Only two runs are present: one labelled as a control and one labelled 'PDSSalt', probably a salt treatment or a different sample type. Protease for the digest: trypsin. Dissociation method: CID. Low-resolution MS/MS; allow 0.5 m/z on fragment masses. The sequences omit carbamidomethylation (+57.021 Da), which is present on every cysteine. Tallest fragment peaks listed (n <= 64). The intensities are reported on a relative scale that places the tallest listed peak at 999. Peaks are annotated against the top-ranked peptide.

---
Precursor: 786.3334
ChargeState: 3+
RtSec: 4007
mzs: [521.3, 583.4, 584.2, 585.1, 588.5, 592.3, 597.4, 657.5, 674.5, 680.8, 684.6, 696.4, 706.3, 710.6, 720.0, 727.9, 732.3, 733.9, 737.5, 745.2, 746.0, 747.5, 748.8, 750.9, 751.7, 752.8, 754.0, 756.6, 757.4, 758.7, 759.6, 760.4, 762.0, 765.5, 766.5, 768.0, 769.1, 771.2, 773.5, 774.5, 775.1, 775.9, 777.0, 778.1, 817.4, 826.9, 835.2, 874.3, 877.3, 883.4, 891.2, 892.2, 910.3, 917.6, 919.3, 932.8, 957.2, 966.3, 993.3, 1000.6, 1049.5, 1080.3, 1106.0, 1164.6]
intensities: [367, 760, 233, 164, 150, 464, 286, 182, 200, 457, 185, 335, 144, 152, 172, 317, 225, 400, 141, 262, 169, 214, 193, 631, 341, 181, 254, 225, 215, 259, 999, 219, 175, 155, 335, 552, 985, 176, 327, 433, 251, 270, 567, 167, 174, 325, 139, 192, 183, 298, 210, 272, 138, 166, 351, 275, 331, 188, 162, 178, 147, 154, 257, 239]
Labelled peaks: {"y4": 521.3, "y5 +A": 592.3, "y10": 1049.5, "y11 +D": 1164.6, "y13²⁺ +NI": 696.4, "y14²⁺ +M": 762.0, "b8": 835.2, "b9 +M": 966.3, "b10 +N": 1080.3, "b11²⁺ +I": 597.4, "b16²⁺": 826.9, "b17²⁺ +L": 883.4, "b18²⁺ +A": 919.3, "y8 or y16²⁺": 877.3}
Leading candidate: EGICGSCAMNIDGDN(+0.98)GLACLTK (likely, 80%)
Neutral mass: 2355.978 Da